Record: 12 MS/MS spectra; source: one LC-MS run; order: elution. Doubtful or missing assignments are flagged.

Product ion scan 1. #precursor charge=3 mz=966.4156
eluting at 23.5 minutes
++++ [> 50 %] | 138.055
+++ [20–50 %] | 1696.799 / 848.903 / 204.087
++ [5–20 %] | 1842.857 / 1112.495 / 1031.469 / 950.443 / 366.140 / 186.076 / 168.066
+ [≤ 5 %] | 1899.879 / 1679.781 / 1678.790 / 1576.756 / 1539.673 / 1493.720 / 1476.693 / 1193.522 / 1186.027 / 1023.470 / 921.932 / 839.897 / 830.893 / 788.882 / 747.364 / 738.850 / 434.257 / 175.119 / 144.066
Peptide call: [TMTpro]-EEQYN[Glycan:HexNAc3Hex4Fuc1]STYR [90%]
Calculated monoisotopic mass: 2896.2192 Da
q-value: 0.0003
Order not shown by the fragments: E2-Y8
Peak identities: 138.055 = oxonium HexNAc fragment; 204.087 = oxonium HexNAc; 1696.799 = Y1; 848.903 = Y1++; 168.066 = oxonium HexNAc-2H2O; 950.443 = b5-H2O; 366.140 = oxonium HexHexNAc; 186.076 = oxonium HexNAc-H2O; 1842.857 = Y1+Fuc; 1031.469 = Y3++; 1112.495 = Y4++; 144.066 = oxonium HexNAc fragment; 921.932 = Y1+Fuc++; 1493.720 = Y0; 1899.879 = Y2; 747.364 = Y0++; 1193.522 = Y5++; 175.119 = y1; 1023.470 = Y2+Fuc++; 434.257 = b1

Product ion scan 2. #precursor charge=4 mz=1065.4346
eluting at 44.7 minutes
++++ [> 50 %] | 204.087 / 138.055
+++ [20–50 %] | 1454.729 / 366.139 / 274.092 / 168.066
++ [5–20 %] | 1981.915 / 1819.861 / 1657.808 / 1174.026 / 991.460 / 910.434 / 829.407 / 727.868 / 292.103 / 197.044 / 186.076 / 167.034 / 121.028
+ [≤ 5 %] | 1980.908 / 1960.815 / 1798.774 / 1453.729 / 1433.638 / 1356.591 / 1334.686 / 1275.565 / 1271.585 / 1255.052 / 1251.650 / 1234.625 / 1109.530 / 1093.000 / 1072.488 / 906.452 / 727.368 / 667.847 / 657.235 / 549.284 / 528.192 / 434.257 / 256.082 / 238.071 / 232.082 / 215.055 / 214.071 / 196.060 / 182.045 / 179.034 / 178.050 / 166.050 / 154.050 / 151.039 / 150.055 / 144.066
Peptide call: [TMTpro]-EDALNETR with an N-glycan of about 3007 Da, composition not settled [90%]
Peak identities: 138.055 = oxonium HexNAc fragment; 204.087 = oxonium HexNAc; 274.092 = oxonium NeuAc-H2O; 366.139 = oxonium HexHexNAc; 168.066 = oxonium HexNAc-2H2O; 1454.729 = Y1; 186.076 = oxonium HexNAc-H2O; 1981.915 = Y4; 991.460 = Y4++; 727.868 = Y1++; 910.434 = Y3++; 292.103 = oxonium NeuAc; 829.407 = Y2++; 1819.861 = Y3; 1657.808 = Y2; 144.066 = oxonium HexNAc fragment; 549.284 = b2; 657.235 = oxonium HexHexNAcNeuAc; 1072.488 = Y5++; 1251.650 = Y0; 528.192 = oxonium Hex2HexNAc; 434.257 = b1

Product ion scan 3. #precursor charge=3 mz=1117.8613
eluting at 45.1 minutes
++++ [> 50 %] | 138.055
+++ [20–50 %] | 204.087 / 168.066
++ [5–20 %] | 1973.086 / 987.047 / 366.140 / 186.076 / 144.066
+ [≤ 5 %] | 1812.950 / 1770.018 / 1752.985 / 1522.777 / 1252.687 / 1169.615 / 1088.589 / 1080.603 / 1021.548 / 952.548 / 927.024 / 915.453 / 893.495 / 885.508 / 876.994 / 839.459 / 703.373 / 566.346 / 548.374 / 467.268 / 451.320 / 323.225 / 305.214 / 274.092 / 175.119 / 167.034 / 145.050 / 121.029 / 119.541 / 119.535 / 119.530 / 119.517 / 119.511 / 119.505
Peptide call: [TMTpro]-N[Glycan:HexNAc3Hex6]VTAQIC[Carbamidomethyl]IDK[TMTpro] [90%]
Calculated monoisotopic mass: 3350.5553 Da
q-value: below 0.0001
Order not shown by the fragments: N1-V2, T3-A4, C7-I8
Peak identities: 138.055 = oxonium HexNAc fragment; 204.087 = oxonium HexNAc; 168.066 = oxonium HexNAc-2H2O; 186.076 = oxonium HexNAc-H2O; 366.140 = oxonium HexHexNAc; 987.047 = Y1++; 144.066 = oxonium HexNAc fragment; 1973.086 = Y1; 1088.589 = Y2++; 451.320 = y1; 839.459 = y4; 885.508 = Y0++; 1169.615 = Y3++; 1770.018 = Y0; 566.346 = y2; 1252.687 = y8; 1080.603 = y6; 952.548 = y5; 305.214 = intact tag

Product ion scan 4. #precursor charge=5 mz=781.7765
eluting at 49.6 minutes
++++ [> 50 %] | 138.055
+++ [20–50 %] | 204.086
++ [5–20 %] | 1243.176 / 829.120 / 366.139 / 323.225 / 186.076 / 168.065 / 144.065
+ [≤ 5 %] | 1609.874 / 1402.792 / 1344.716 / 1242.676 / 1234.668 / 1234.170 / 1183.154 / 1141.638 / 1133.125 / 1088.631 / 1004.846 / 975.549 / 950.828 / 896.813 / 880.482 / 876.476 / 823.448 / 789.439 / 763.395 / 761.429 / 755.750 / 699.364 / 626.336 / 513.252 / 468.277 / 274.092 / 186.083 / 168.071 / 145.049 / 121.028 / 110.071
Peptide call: [TMTpro]-NSFN[Glycan:HexNAc4Hex5]ISNLLVLHLSHNR [90%]
Calculated monoisotopic mass: 3903.8432 Da
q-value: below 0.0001
Order not shown by the fragments: N1-I5, S6-L8, S14-R17
Peak identities: 138.055 = oxonium HexNAc fragment; 204.086 = oxonium HexNAc; 168.065 = oxonium HexNAc-2H2O; 1243.176 = Y1++; 186.076 = oxonium HexNAc-H2O; 366.139 = oxonium HexHexNAc; 829.120 = Y1+++; 144.065 = oxonium HexNAc fragment; 763.395 = y6; 1141.638 = Y0++; 876.476 = y7; 975.549 = y8; 513.252 = y4; 1344.716 = Y2++; 896.813 = Y2+++; 1088.631 = y9; 626.336 = y5; 1004.846 = Y4+++; 1402.792 = y12; 950.828 = Y3+++; 880.482 = b5; 761.429 = Y0+++; 110.071 = immonium H

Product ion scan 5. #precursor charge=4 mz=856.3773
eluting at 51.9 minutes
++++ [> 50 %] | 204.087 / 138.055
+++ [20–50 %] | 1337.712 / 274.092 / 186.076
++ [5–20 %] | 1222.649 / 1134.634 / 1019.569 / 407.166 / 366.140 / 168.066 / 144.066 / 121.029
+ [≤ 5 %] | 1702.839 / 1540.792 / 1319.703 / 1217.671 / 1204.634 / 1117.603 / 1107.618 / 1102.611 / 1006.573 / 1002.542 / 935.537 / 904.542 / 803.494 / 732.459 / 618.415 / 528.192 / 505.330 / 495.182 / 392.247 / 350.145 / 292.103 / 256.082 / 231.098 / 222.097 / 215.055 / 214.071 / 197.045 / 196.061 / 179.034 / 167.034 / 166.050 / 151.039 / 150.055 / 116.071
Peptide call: [TMTpro]-SIINATDP, glycosylated (about 2288 Da of glycan, composition uncertain) [90%]
Peak identities: 204.087 = oxonium HexNAc; 138.055 = oxonium HexNAc fragment; 186.076 = oxonium HexNAc-H2O; 1337.712 = Y1; 274.092 = oxonium NeuAc-H2O; 168.066 = oxonium HexNAc-2H2O; 144.066 = oxonium HexNAc fragment; 366.140 = oxonium HexHexNAc; 1134.634 = Y0; 1019.569 = b7; 618.415 = b3; 292.103 = oxonium NeuAc; 116.071 = y1; 505.330 = b2; 1002.542 = b7-NH3; 392.247 = b1; 803.494 = b5; 528.192 = oxonium Hex2HexNAc; 231.098 = y2; 1540.792 = Y2; 904.542 = b6; 732.459 = b4; 1702.839 = Y3

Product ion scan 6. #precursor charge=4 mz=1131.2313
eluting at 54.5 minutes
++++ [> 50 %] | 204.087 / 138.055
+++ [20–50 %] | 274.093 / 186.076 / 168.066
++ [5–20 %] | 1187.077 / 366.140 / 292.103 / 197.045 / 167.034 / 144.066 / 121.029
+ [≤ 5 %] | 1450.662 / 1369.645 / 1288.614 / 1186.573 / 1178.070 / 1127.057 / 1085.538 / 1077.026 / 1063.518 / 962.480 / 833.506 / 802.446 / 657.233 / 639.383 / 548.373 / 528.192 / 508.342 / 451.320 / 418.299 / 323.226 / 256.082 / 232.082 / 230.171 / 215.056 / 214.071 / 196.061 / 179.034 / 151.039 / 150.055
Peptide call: [TMTpro]-ISEENETTC[Carbamidomethyl]YMGK[TMTpro], glycosylated (about 2352 Da of glycan, composition uncertain) [90%]
Peak identities: 138.055 = oxonium HexNAc fragment; 204.087 = oxonium HexNAc; 274.093 = oxonium NeuAc-H2O; 168.066 = oxonium HexNAc-2H2O; 186.076 = oxonium HexNAc-H2O; 366.140 = oxonium HexHexNAc; 1187.077 = Y1++; 144.066 = oxonium HexNAc fragment; 292.103 = oxonium NeuAc; 1085.538 = Y0++; 508.342 = y2; 1288.614 = Y2++; 1369.645 = Y3++; 418.299 = b1; 639.383 = y3; 451.320 = y1; 962.480 = y5; 528.192 = oxonium Hex2HexNAc; 1063.518 = y6; 657.233 = oxonium HexHexNAcNeuAc; 1450.662 = Y4++; 802.446 = y4

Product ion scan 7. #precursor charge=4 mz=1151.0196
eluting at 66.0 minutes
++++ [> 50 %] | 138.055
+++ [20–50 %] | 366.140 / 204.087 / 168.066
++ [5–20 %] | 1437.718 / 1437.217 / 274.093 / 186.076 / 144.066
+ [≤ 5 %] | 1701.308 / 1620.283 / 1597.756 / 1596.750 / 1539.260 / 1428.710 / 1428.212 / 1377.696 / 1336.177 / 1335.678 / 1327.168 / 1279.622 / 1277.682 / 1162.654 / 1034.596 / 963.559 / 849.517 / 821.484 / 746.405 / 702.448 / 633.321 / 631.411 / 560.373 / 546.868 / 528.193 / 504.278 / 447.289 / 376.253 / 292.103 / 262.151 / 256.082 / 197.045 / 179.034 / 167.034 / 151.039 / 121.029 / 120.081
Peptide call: unidentified

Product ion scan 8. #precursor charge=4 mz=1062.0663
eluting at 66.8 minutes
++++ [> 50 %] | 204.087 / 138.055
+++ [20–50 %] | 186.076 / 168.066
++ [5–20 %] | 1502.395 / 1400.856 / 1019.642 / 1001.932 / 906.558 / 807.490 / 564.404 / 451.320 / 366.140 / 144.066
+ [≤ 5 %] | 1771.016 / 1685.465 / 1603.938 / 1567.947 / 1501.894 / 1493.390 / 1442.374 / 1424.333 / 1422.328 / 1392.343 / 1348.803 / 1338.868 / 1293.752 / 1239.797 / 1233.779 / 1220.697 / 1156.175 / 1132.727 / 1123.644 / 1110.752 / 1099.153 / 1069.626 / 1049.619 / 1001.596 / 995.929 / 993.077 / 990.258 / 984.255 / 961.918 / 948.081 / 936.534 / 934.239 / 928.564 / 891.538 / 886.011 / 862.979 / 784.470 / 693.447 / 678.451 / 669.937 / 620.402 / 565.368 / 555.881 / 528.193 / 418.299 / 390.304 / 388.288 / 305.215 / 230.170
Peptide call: [TMTpro]-IFLK[TMTpro]EVN[Glycan:HexNAc4Hex3Fuc1]DTLLVNELK[TMTpro] [90%]
Calculated monoisotopic mass: 4244.2270 Da
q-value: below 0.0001
Order not shown by the fragments: none
Peak identities: 138.055 = oxonium HexNAc fragment; 204.087 = oxonium HexNAc; 186.076 = oxonium HexNAc-H2O; 168.066 = oxonium HexNAc-2H2O; 1502.395 = Y1++; 1001.932 = Y1+++; 807.490 = y4; 144.066 = oxonium HexNAc fragment; 451.320 = y1; 1400.856 = Y0++; 564.404 = y2; 906.558 = y5; 366.140 = oxonium HexHexNAc; 1019.642 = y6; 418.299 = b1; 693.447 = y3; 934.239 = Y0+++; 1233.779 = y8; 1069.626 = Y2+++; 1338.868 = b6; 620.402 = b5++; 669.937 = b6++; 565.368 = b2; 1239.797 = b5; 305.215 = intact tag; 678.451 = b3; 1110.752 = b4; 1132.727 = y7; 948.081 = b11++; 528.193 = oxonium Hex2HexNAc; 1348.803 = y9; 555.881 = b4++; 784.470 = b8++; 1123.644 = Y3+++; 1603.938 = Y2++; 390.304 = a1; 891.538 = b10++; 1567.947 = b8

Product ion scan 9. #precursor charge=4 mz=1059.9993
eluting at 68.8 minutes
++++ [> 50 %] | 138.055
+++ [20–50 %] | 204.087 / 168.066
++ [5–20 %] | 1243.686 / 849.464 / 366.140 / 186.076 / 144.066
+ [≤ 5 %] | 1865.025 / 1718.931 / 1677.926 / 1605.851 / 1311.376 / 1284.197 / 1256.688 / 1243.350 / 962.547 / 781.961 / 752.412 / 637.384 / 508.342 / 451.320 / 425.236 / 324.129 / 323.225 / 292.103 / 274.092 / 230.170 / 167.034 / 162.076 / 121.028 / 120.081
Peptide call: unassigned

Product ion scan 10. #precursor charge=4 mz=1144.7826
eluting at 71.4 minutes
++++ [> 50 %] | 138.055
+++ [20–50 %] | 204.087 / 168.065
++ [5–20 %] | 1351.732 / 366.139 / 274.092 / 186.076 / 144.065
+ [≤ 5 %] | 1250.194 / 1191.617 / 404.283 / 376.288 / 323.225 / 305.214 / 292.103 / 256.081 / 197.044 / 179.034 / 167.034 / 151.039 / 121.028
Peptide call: no confident match

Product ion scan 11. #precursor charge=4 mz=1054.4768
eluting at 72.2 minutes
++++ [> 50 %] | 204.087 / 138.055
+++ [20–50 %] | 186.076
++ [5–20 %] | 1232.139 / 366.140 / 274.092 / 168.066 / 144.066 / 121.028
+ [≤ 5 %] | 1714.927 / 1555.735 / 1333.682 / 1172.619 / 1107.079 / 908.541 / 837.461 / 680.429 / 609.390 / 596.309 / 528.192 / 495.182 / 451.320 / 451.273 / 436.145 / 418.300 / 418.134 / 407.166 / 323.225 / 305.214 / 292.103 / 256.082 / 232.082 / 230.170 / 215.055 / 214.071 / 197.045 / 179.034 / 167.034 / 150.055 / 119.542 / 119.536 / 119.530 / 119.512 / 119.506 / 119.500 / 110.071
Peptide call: [TMTpro]-IYVLDGTQN[Glycan:HexNAc5Hex4NeuAc1]DTAFVFPR [90%]
Calculated monoisotopic mass: 4213.8896 Da
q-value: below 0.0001
Order not shown by the fragments: Y2-V3, L4-D5, G6-D10, T11-R17
Peak identities: 138.055 = oxonium HexNAc fragment; 204.087 = oxonium HexNAc; 186.076 = oxonium HexNAc-H2O; 168.066 = oxonium HexNAc-2H2O; 274.092 = oxonium NeuAc-H2O; 366.140 = oxonium HexHexNAc; 144.066 = oxonium HexNAc fragment; 1232.139 = Y1++; 292.103 = oxonium NeuAc; 418.300 = b1; 908.541 = b5; 1333.682 = Y2++; 680.429 = b3; 837.461 = y7; 528.192 = oxonium Hex2HexNAc; 305.214 = intact tag

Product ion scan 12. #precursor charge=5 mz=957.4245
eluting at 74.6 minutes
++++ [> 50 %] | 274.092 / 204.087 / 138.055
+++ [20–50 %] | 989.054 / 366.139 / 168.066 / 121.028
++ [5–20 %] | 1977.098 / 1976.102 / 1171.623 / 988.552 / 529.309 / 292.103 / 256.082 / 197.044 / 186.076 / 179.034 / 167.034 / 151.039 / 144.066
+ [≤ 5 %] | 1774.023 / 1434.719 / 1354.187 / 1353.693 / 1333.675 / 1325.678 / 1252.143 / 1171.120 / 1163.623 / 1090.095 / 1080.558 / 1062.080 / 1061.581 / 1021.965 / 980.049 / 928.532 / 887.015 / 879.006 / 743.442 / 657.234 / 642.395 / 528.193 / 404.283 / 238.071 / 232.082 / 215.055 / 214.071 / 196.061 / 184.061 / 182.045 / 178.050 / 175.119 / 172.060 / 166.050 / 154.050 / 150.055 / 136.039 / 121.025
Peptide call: [TMTpro]-VEAAQNLTLPGSLR plus an N-glycan near 3010 Da; its composition is open [90%]
Peak identities: 138.055 = oxonium HexNAc fragment; 204.087 = oxonium HexNAc; 366.139 = oxonium HexHexNAc; 168.066 = oxonium HexNAc-2H2O; 989.054 = Y1++ iso1; 186.076 = oxonium HexNAc-H2O; 988.552 = Y1++; 1977.098 = Y1 iso1; 1976.102 = Y1; 1171.623 = Y3++ iso1; 529.309 = y5; 144.066 = oxonium HexNAc fragment; 1252.143 = Y4++; 1090.095 = Y2++; 1171.120 = Y3++; 1062.080 = Y1+Fuc++ iso1; 743.442 = y7; 528.193 = oxonium Hex2HexNAc; 1061.581 = Y1+Fuc++; 642.395 = y6; 887.015 = Y0++; 404.283 = b1; 175.119 = y1

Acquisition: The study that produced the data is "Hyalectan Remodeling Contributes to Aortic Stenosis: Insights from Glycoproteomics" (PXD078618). The biological material was derived from Homo sapiens. Recorded for this sample: material: aortic valve leaflet; extract: guanidine HCl extract, glycopeptide enriched (HILIC-Z); multiplexed groups: control valve, noncalcified and calcified regions of diseased valve, pooled reference. The sample was digested using trypsin. Which instrument and fragmentation? Orbitrap Ascend and HCD.